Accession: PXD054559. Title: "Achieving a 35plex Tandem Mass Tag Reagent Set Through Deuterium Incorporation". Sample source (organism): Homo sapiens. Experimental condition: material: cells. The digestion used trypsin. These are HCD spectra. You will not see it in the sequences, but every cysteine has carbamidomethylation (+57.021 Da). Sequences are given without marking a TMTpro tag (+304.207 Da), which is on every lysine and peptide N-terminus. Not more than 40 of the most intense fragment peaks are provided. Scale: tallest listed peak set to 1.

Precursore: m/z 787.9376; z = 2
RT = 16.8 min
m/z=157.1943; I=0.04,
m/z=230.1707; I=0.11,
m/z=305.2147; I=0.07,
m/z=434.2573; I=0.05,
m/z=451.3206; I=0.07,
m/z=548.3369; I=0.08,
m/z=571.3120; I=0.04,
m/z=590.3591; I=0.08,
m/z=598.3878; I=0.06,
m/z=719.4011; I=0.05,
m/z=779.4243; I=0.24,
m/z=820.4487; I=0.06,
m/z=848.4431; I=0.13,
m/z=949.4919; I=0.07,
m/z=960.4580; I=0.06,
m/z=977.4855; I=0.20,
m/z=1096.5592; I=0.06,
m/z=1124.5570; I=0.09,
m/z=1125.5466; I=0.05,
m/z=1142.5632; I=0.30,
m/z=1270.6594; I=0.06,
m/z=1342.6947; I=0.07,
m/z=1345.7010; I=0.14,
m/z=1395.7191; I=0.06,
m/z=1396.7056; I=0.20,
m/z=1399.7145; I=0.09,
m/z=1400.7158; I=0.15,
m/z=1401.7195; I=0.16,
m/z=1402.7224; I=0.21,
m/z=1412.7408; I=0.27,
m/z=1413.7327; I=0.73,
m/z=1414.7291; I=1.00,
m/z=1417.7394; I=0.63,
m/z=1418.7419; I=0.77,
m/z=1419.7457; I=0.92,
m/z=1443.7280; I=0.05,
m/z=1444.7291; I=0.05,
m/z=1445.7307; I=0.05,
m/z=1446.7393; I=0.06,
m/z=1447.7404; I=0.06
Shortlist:
1) EREEEFK, probable, 90%
Theoretical neutral mass: 1573.8597 Da | Error: +0.6 ppm | Share of listed intensity explained: 17% | Bonds covered: 6 of 6 | Protein match: Bcl-2-associated transcription factor 1 (BCLAF1, Q9NYF8) | Protein's organism: Homo sapiens
Peaks accounted for: 305.2147: intact tag, 434.2573: b1, 451.3206: y1, 571.3120: y6^2+, 590.3591: b2, 598.3878: y2, 719.4011: b3, 779.4243: precursor-NH3^2+, 820.4487: a4, 848.4431: b4, 949.4919: a5, 960.4580: b5-NH3, 977.4855: b5, 1096.5592: a6, 1124.5570: b6